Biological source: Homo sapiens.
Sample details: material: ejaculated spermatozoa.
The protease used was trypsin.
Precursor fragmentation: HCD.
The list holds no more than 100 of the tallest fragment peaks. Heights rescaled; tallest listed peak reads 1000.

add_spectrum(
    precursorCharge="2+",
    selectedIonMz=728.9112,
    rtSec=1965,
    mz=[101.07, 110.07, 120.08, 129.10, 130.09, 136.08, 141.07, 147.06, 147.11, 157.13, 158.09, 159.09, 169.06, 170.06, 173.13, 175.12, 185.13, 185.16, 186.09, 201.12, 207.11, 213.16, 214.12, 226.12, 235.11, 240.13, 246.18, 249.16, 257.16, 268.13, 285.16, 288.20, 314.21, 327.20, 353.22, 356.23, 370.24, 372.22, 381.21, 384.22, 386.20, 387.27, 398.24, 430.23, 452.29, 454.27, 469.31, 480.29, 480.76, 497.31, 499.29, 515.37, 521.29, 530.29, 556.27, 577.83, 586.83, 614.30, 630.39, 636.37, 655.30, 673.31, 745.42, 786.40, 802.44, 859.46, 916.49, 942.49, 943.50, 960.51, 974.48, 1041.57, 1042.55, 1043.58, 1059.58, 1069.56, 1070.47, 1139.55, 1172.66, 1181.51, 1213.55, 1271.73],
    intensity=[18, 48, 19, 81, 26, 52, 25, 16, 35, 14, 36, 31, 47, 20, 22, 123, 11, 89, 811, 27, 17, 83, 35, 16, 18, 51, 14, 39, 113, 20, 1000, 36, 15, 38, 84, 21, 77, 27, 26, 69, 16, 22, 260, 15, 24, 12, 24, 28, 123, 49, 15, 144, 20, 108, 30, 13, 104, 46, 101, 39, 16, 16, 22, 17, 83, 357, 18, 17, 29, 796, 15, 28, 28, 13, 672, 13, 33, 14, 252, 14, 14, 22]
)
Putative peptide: ANVIVTGGDDKVIR [near certain]
PTMs: none; Chemical formula: C62H109N19O21; Mass error: +2.3 ppm; Matched intensity: 84%
Ion assignments: [(285.16, "b3"), (186.09, "b2"), (960.51, "y9"), (1059.58, "y10"), (859.46, "y8"), (398.24, "b4"), (1172.66, "y11"), (515.37, "y4"), (175.12, "y1"), (480.76, "y9 2+"), (257.16, "a3"), (530.29, "y10 2+"), (586.83, "y11 2+"), (630.39, "y5"), (185.16, "int(VI-CO)"), (802.44, "y7"), (213.16, "int(VI)"), (370.24, "y3-NH3"), (497.31, "b5"), (169.06, "b2-NH3"), (636.37, "y12 2+"), (327.20, "int(NVI)"), (158.09, "a2"), (288.20, "y2"), (214.12, "int(NV)"), (480.29, "b5-NH3"), (1041.57, "y10-H2O"), (1042.55, "y10-NH3"), (201.12, "int(VT)"), (381.21, "b4-NH3"), (469.31, "a5"), (745.42, "y6"), (387.27, "y3"), (173.13, "int(VT-CO)"), (1271.73, "y12"), (268.13, "b3-NH3"), (521.29, "y10-H2O 2+"), (942.49, "y9-H2O"), (314.21, "int(IVT)"), (430.23, "y8 2+"), (577.83, "y11-H2O 2+")]